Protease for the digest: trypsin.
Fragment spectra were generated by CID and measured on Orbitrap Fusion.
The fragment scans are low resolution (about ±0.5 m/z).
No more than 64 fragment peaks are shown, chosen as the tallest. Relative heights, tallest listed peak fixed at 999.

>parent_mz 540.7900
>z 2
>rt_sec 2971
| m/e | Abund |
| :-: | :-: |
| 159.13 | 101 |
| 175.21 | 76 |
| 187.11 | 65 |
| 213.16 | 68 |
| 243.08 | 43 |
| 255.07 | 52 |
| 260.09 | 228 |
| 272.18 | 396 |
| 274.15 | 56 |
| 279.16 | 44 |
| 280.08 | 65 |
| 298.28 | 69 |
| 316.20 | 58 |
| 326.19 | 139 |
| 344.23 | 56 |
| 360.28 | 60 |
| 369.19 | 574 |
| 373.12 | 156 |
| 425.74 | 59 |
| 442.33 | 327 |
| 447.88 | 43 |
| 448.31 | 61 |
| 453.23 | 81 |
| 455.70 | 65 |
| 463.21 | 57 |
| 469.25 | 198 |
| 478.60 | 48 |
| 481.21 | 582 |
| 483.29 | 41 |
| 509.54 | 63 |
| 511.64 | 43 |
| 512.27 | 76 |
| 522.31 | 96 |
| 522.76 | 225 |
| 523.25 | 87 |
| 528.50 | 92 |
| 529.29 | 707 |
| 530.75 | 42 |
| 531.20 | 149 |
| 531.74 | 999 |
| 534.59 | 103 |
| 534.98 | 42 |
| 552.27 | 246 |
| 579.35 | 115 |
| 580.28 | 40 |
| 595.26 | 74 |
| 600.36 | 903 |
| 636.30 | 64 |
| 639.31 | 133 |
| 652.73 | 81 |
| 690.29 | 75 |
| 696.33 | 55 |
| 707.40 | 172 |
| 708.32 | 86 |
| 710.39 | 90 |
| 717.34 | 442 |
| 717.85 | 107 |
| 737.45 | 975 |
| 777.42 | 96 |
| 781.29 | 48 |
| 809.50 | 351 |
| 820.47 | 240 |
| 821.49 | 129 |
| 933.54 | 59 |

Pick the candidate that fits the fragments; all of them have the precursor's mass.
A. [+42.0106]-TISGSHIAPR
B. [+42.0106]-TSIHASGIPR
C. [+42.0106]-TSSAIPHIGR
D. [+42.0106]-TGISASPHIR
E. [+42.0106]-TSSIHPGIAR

The answer is B, [+42.0106]-TSIHASGIPR. Matched b and y ions by option: 7 for A, 15 for B, 4 for C, 4 for D and 4 for E.

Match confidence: 99%
Matched peaks: 175.21 -> y1+; 213.16 -> b2-H2O+; 255.07 -> y2-NH3+; 272.18 -> y2+; 316.20 -> a3+; 326.19 -> b3-H2O+; 344.23 -> b3+; 369.19 -> y7++; 425.74 -> y8++; 442.33 -> y4+; 453.23 -> a4+; 463.21 -> b4-H2O+; 469.25 -> y9++; 481.21 -> b4+; 512.27 -> y5-NH3+; 529.29 -> y5+; 531.74 -> precursor-H2O++; 552.27 -> b5+; 600.36 -> y6+; 639.31 -> b6+; 696.33 -> b7+; 737.45 -> y7+; 809.50 -> b8+